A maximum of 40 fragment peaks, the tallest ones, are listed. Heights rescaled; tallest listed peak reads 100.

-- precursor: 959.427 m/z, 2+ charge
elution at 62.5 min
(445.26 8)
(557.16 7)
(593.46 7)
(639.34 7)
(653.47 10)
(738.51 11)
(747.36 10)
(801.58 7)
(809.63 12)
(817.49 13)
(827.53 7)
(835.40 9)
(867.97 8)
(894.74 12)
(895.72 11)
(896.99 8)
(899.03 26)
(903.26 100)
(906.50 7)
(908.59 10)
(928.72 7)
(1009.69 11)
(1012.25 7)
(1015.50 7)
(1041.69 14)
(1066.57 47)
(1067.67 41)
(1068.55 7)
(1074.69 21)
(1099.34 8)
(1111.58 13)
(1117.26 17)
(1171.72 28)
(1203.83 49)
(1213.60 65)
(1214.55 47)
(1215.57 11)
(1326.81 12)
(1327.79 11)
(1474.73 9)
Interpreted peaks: y6 747.36, y7 894.74, y8 1009.69, y9 1066.57, y10 1213.60, y11 1326.81, b4 445.26, b10 1171.72, b7-NH3 835.40, y10 13C 1214.55, y11 13C 1327.79
Candidate: SNNEFIFGDFNEDELK
Estimated probability: 99%
Modifications: none | Formula: C85H120N20O31 | Calculated mass: 1916.8428 Da | Share of listed intensity explained: 36% | Bonds covered: 7 of 15 | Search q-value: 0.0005 | Measured neutral mass: 1916.839 Da

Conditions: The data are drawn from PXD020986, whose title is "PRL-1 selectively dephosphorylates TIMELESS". The sample is from Drosophila melanogaster. Recorded for this sample: strain: S2; material: cells, immunoprecipitated gel band. Digestion of the proteins employed trypsin. Peptides were fragmented with CID and the spectra were recorded on LTQ Orbitrap Elite. Fragment m/z values are accurate only to about 0.5.